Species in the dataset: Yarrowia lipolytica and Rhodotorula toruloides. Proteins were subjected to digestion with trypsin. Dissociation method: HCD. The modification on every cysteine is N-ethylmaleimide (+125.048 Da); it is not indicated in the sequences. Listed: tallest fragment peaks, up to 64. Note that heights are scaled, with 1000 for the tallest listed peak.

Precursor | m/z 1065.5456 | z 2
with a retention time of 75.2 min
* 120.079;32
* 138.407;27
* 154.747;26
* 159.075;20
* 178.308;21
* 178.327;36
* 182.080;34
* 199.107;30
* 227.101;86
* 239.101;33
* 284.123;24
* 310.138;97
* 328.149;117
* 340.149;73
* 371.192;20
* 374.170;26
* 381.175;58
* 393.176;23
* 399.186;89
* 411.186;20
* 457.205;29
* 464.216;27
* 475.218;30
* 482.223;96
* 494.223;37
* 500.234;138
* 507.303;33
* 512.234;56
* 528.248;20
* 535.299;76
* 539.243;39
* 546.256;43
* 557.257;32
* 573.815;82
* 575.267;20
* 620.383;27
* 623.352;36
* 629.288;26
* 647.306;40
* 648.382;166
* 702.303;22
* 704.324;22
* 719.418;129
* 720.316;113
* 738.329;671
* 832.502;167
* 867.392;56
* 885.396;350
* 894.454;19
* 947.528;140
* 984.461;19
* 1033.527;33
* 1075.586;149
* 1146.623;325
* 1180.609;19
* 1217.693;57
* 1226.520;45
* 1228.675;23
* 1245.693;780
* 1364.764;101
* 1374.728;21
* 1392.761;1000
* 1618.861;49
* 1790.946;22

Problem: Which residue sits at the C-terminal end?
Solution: Y, that is, tyrosine.

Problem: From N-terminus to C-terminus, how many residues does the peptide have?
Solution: The peptide has 20 residues.

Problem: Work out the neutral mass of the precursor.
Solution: First m/z − 1.00728, then × 2: 2129.077 Da.

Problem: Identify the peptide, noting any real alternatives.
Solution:
1) VLQGHIAIDQAVFPETATGY | very strong, 99%

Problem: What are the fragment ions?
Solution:
y1 182.080
y2 239.101
y3 340.149
y4 411.186
y5 512.234
y7 738.329
y8 885.396
y9 984.461
b5 535.299
b6 648.382
b7 719.418
b8 832.502
b9 947.528
b10 1075.586
b11 1146.623
b11++ 573.815
b12 1245.693
b12++ 623.352
b13 1392.761
b15 1618.861
b17 1790.946
y4-H2O 393.176
y5-H2O 494.223
y7-H2O 720.316
y8-H2O 867.392
b12-NH3 1228.675
a5 507.303
a6 620.383
a12 1217.693
a13 1364.764
int(TG) 159.075
int(PE-CO) 199.107
int(PE) 227.101
int(PET-H2O) 310.138
int(PET) 328.149
int(FPE) 374.170
int(PETA) 399.186
int(FPET) 475.218
int(PETAT) 500.234
int(PETATG) 557.257
Imm-F 120.079

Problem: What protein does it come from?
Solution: Creatinase/aminopeptidase (AAT19DRAFT_9594, A0A2T0A2N5, Rhodotorula toruloides), residues 494 to 513; the same sequence is also encoded elsewhere (other genes: 3).

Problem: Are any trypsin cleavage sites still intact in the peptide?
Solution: Zero.

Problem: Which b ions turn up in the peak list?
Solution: b5, b6, b7, b8, b9, b10, b11, b12, b13, b15 and b17.